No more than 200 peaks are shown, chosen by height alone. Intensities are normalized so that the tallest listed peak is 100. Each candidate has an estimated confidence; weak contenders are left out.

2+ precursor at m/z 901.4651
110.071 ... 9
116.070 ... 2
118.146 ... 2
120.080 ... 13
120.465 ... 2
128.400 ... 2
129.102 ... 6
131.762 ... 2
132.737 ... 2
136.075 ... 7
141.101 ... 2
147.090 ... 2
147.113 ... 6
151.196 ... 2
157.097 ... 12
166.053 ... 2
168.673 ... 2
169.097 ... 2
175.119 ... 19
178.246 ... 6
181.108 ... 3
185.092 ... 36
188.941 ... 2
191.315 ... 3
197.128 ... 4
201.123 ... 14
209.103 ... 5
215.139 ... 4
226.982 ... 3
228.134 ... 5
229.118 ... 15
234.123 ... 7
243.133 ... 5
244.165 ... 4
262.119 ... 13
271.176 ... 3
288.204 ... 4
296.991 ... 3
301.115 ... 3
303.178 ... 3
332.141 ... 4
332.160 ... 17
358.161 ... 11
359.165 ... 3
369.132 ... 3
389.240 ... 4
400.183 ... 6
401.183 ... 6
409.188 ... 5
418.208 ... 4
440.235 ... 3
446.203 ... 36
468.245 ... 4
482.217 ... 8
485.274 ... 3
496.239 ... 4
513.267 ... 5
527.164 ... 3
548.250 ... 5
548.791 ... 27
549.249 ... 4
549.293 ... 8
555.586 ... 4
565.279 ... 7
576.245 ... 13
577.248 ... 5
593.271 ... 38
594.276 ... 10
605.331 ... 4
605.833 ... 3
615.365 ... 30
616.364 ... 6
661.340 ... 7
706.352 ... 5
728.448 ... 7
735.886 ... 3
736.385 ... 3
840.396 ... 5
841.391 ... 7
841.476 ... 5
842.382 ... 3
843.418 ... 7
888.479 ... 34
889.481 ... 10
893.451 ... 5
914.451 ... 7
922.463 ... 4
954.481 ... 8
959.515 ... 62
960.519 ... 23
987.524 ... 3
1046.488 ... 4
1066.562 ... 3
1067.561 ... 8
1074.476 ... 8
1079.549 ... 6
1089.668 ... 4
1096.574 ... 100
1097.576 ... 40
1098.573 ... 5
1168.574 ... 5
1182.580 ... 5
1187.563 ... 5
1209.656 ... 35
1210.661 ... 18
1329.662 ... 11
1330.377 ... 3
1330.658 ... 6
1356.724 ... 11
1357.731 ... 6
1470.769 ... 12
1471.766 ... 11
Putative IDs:
1) (+26.02)-SAFNFIHAC(+57.02)IPVMLR: fairly confident
Theoretical neutral mass: 1800.9168 Da; Precursor mass error: -0.6 ppm; Intensity explained: 74%; Cleavages seen: 11 of 14; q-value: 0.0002; Protein: 3-oxoacyl-[acyl-carrier-protein] reductase (fabG, A0A0H5BA35); Protein positions: 118-132; Organism: Prevotella intermedia; Measured neutral mass: 1800.916 Da; Order not fixed by the main ion series: S1-A2, P11-M13
Peak identities: imm(H) at 110.071 | imm(F) at 120.080 | a2 at 157.097 | y1 at 175.119 | int. HA-CO at 181.108 | b2 at 185.092 | int. PV at 197.128 | int. HA at 209.103 | int. FN-CO at 234.123 | int. FN at 262.119 | y2-NH3 at 271.176 | y2 at 288.204 | b3 at 332.160 | int. HAC(+57.02) at 369.132 | int. FNF at 409.188 | a4 at 418.208 | b4 at 446.203 | int. IHAC(+57.02) at 482.217 | y9^2 at 548.791 | y9^2 isotope at 549.293 | a5 at 565.279 | b5-NH3 at 576.245 | b5-NH3 isotope at 577.248 | b5 at 593.271 | b5 isotope at 594.276 | y10^2 at 605.331 | y10^2 isotope at 605.833 | y5 at 615.365 | y5 isotope at 616.364 | b6 at 706.352 | y6 at 728.448 | y12^2 at 735.886 | y12^2 isotope at 736.385 | b7 at 843.418 | y7 at 888.479 | y7 isotope at 889.481 | b8 at 914.451 | y8 at 959.515 | y8 isotope at 960.519 | a9 at 1046.488 | b9 at 1074.476 | y9-NH3 at 1079.549 | y9 at 1096.574 | y9 isotope at 1097.576 | y9 2nd isotope at 1098.573 | b10 at 1187.563 | y10 at 1209.656 | y10 isotope at 1210.661 | y11 at 1356.724 | y11 isotope at 1357.731 | y12 at 1470.769 | y12 isotope at 1471.766

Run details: The material is from Prevotella intermedia ATCC 25611 = DSM 20706. Digestion protease: trypsin. Acquired on Orbitrap Fusion Lumos.